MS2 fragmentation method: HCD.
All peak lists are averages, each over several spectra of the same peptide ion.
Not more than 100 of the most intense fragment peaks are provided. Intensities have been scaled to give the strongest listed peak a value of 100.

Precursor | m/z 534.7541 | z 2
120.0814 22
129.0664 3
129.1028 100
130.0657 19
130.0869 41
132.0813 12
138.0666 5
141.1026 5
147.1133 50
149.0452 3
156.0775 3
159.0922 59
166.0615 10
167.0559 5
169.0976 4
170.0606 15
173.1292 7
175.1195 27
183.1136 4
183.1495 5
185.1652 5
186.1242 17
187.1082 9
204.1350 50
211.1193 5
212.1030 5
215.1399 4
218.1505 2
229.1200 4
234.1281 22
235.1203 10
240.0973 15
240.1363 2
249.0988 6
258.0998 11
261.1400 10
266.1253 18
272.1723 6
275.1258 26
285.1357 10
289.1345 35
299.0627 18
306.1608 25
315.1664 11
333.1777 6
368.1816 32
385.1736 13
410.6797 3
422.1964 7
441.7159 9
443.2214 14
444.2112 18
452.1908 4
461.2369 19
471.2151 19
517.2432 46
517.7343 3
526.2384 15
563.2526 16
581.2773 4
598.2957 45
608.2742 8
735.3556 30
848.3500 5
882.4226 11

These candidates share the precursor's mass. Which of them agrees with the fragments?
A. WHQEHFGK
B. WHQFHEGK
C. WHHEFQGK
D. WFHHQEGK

D, which is WFHHQEGK. Series b and y, matched ions: 5 for A, 6 for B, 5 for C and 11 for D.

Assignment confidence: very strong, 99%
Peak assignments: 120.0814 [Imm-F], 129.1028 [y1-H2O+], 130.0869 [y1-NH3+], 147.1133 [y1+], 159.0922 [Imm-W], 186.1242 [y2-H2O+], 187.1082 [y2-NH3+], 204.1350 [y2+], 266.1253 [int. HQ], 275.1258 [int. HH], 285.1357 [int. FH], 306.1608 [a2+], 315.1664 [y3-H2O+], 333.1777 [y3+], 368.1816 [y6++], 422.1964 [int. FHH], 441.7159 [y7++], 443.2214 [a3+], 444.2112 [y4-NH3+], 452.1908 [int. HQEG], 461.2369 [y4+], 471.2151 [b3+], 526.2384 [parent-NH3++], 598.2957 [y5+], 608.2742 [b4+], 735.3556 [y6+], 848.3500 [b6-NH3+], 882.4226 [y7+]